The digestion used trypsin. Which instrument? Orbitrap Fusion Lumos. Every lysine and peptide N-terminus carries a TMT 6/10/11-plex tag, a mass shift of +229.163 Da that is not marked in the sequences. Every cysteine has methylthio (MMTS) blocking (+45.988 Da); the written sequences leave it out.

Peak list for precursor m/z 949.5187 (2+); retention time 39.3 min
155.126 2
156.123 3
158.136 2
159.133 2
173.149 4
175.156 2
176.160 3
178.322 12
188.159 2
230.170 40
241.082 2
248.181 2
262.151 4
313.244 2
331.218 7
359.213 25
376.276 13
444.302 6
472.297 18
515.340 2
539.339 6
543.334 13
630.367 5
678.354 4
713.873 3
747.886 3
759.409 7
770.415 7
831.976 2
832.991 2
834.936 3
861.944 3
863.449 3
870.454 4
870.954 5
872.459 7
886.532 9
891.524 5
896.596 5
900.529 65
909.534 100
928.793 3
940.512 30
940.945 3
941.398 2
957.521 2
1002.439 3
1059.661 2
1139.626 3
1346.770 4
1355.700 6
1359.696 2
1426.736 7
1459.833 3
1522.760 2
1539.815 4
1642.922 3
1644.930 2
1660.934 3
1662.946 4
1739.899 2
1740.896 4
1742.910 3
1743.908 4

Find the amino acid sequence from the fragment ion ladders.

The neutral mass is 1897.023 Da for the 2+ precursor at m/z 949.5187.

The y series is read from the C-terminus and starts from water plus a proton (19.018):
y1 376.276: +357.258 = K(+229.16)
y2 539.339: +163.063 = Y
y3 896.596: +357.257 = K(+229.16)
y4 1139.626: +243.030 = Y(+79.97)
y6 1355.700: +216.074 = tentatively D + T, or E + S, order unknown
y7 1426.736: +71.036 = A
y8 1539.815: +113.079 = L/I
The last y ion falls 358.22 short of MH+, which corresponds to E with the terminal +229.16

From a start of one proton (1.007), the b ions read from the N-terminal end:
b1 359.213: +358.206 = E with the terminal +229.16
b2 472.297: +113.084 = L/I
b3 543.334: +71.037 = A
b4 630.367: +87.033 = S
b5 759.409: +129.042 = E
b6 1002.439: +243.030 = Y(+79.97)
b7 1359.696: +357.257 = K(+229.16)
b8 1522.760: +163.064 = Y
Between the last b ion and the whole peptide (MH+ - H2O): 357.26 = K(+229.16)

This spectrum was matched to EIASEY[+79.9663]KYK, which has a computed mass of 1897.021 Da. These steps cannot tell L from I.

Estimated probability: 99%
Fragment matches: whole tag at 230.170, a1 at 331.218, b1 at 359.213, y1 at 376.276, a2 at 444.302, b2 at 472.297, a3 at 515.340, y2 at 539.339, b3 at 543.334, b4 at 630.367, y6²⁺ at 678.354, y7²⁺ at 713.873, b5 at 759.409, y8²⁺ at 770.415, y3 at 896.596, prec-H3PO4²⁺ at 900.529, prec-H2O²⁺ at 940.512, b6 at 1002.439, y4 at 1139.626, y6 at 1355.700, b7 at 1359.696, y7 at 1426.736, b8 at 1522.760, y8 at 1539.815